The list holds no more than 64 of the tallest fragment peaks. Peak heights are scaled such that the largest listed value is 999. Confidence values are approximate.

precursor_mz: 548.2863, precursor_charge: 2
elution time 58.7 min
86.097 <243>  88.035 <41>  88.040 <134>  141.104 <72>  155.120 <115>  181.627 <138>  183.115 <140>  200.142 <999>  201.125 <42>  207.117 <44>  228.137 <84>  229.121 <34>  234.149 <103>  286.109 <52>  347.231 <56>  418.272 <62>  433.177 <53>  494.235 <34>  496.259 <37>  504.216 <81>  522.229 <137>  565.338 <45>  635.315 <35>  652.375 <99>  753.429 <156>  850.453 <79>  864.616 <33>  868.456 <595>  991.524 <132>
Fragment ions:
ion	m/z
y2	234.149
y3	347.231
y4	418.272
y5	565.338
y6	652.375
y7	753.429
y8	868.456
b2	228.137
y8-H2O	850.453
a2	200.142
internal-IS-H2O	183.115
internal-IS	201.125
internal-ID	229.121
immonium L/I	86.097
immonium D	88.040
Putative peptide: NIDTSFAISK
Assignment confidence: 99%
Modified residues: none
Elemental formula: C48H78N12O17
Calculated monoisotopic mass: 1094.5608 Da
Precursor error: -2.5 ppm
Bonds covered: 7 of 9
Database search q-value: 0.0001
Observed mass: 1094.558 Da
Specificity: one end was not made by the enzyme
Residues the ladder does not order: N1-I2, S9-K10

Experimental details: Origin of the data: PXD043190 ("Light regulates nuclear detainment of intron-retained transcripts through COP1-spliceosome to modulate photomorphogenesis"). This sample is of Arabidopsis thaliana origin. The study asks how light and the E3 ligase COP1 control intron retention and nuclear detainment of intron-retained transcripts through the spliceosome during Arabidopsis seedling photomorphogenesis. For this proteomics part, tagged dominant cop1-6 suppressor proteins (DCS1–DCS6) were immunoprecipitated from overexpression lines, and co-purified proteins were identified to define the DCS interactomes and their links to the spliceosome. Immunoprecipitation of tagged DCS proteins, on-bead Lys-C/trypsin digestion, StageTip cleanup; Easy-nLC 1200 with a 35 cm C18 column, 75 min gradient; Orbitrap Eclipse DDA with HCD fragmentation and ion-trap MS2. Conditions of this sample: genotype: DCS1 overexpression (YFP tag); treatment: immunoprecipitation bait DCS1 (YFP tag). Cleavage enzyme: trypsin. For these spectra the fragmentation method was HCD.